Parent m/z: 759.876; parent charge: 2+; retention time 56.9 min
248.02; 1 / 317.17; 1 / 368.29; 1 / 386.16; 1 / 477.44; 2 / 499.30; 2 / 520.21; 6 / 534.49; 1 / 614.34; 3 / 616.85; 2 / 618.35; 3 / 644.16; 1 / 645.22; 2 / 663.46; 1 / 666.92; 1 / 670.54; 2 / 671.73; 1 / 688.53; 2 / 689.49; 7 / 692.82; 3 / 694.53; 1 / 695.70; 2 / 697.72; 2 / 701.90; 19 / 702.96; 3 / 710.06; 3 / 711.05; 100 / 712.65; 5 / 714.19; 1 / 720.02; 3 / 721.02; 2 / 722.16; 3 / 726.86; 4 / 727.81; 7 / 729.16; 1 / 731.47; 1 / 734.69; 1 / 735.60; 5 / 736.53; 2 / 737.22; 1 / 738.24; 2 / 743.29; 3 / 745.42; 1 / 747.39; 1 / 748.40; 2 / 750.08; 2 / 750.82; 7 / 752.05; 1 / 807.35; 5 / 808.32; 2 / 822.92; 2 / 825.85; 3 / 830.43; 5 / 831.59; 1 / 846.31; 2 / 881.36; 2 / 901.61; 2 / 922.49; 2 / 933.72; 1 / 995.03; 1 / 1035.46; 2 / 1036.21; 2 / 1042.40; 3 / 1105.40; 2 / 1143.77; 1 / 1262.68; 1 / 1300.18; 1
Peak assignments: p-H3PO4^2 711.05, y6 807.35, b4 712.65, b4-H3PO4 614.34, y6 isotope 808.32
Peptide matches:
#1 (tmt)-SS(ph)LDGSESAK(tmt) (prob. 85%)
#2 (tmt)-S(ph)SLDGSESAK(tmt) (prob. 10%)
The fragments leave the site open.
Elemental formula: C54[13C]8H106N13[15N]2O26P; Theoretical neutral mass: 1517.7380 Da; Share of listed intensity explained: 43%; Bond coverage: 1 of 9; Protein match: Probable G-protein coupled receptor 162 (Gpr162, Q3UN16); Position in protein: 255-264; Measured neutral mass: 1517.737 Da

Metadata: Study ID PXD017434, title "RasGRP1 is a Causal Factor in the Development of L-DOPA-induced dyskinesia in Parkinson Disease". The sample was prepared from Mus musculus. Striatum lysed in RIPA, acetone precipitated, reduced/alkylated, trypsin digested, TMT labelled and pooled; phosphopeptides enriched with Fe-NTA; nanoLC on PepMap C18 (240 min gradient), Orbitrap Fusion SPS-MS3. Digestion enzyme: trypsin. The spectra come from Orbitrap Fusion, and fragmentation was by CID. Expect fragment mass errors of up to 0.5 m/z.